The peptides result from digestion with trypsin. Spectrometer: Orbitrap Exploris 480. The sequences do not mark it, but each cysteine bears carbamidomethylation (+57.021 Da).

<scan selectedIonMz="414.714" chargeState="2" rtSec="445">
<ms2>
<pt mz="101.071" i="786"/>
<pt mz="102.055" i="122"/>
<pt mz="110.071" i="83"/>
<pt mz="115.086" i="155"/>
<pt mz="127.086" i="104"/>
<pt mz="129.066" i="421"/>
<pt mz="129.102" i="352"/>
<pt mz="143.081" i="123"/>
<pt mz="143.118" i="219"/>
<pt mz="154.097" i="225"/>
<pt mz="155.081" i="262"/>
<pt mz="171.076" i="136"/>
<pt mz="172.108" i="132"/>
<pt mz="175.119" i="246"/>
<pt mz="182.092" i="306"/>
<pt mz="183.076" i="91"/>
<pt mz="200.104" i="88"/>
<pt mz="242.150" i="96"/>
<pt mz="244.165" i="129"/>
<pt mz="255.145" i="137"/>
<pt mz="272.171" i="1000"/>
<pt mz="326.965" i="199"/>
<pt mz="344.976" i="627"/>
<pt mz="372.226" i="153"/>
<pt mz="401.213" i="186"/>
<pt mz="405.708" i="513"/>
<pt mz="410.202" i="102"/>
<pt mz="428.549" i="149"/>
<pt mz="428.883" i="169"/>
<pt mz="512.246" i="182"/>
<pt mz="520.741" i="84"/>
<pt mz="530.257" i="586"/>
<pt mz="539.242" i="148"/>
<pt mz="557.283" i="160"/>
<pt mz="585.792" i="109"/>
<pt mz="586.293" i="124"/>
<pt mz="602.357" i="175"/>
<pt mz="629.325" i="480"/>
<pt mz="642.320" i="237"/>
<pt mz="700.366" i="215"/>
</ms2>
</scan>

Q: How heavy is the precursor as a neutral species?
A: Evaluating 2 × (m/z − 1.00728) gives 827.413 Da.

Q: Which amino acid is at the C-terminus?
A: R = arginine.

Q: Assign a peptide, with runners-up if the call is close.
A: QAVEEPR - confident

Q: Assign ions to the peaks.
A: 101.071 (a1); 102.055 (imm. E); 172.108 (a2); 175.119 (y1); 182.092 (b2-H2O); 183.076 (b2-NH3); 200.104 (b2); 255.145 (y2-NH3); 272.171 (y2); 401.213 (y3); 405.708 (prec-H2O²⁺); 410.202 (b4-H2O); 512.246 (y4-H2O); 530.257 (y4); 539.242 (b5-H2O); 629.325 (y5); 700.366 (y6)

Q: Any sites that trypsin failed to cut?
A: It has none.

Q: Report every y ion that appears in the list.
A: y1, y2, y3, y4, y5 and y6.